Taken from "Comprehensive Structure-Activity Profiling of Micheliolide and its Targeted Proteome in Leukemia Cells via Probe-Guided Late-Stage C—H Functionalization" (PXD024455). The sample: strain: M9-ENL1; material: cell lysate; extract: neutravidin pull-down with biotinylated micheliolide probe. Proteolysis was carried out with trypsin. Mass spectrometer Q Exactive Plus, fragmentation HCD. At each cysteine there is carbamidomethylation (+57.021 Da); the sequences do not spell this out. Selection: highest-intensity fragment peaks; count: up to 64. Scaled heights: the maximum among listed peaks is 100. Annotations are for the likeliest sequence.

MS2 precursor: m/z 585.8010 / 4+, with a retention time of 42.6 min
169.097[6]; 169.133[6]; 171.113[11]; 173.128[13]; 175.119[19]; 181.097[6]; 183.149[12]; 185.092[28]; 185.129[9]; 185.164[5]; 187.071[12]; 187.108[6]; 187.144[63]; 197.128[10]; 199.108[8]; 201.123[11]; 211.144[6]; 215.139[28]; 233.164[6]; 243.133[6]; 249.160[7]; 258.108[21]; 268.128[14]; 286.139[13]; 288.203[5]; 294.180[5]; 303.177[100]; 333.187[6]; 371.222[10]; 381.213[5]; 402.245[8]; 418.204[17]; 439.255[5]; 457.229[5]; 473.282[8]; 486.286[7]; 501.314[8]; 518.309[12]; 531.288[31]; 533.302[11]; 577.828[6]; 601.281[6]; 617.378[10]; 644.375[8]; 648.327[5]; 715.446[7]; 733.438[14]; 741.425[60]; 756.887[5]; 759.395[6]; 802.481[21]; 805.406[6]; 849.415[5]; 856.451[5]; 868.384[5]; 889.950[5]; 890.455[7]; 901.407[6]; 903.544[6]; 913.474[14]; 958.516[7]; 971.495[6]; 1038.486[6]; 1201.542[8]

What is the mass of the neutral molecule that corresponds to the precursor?
Neutral mass: 2339.175 Da; formula: (m/z − 1.00728) × 4.

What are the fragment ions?
175.119,y1
303.177,y2
418.204,y3
531.288,y4
644.375,y5
741.425,y6
856.451,y7
913.474,y8
577.828,y10 2+
889.950,y16 2+
971.495,y17 2+
185.092,b2
286.139,b3
268.128,b3-H2O
381.213,b4-H2O
171.113,GI internal
173.128,IS-CO internal
181.097,PT-H2O internal
183.149,PL-CO internal
187.144,TL-CO internal
197.128,TL-H2O internal
199.108,PT internal
201.123,IS internal
211.144,PL internal
215.139,TL internal
439.255,DPLL internal
890.455,y16 2+ M+1

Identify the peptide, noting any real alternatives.
* SPTLYGISHDDLKGDPLLDQR - 99%

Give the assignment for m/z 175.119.
m/z 175.119 is assigned as y1, that is, the last residue (R), charge 1+.

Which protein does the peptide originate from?
U5 small nuclear ribonucleoprotein 200 kDa helicase (SNRNP200, O75643), residues 932 to 952.

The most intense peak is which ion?
Ion y2 is the peak at m/z 303.177: the last 2 residues (QR), charge 1+.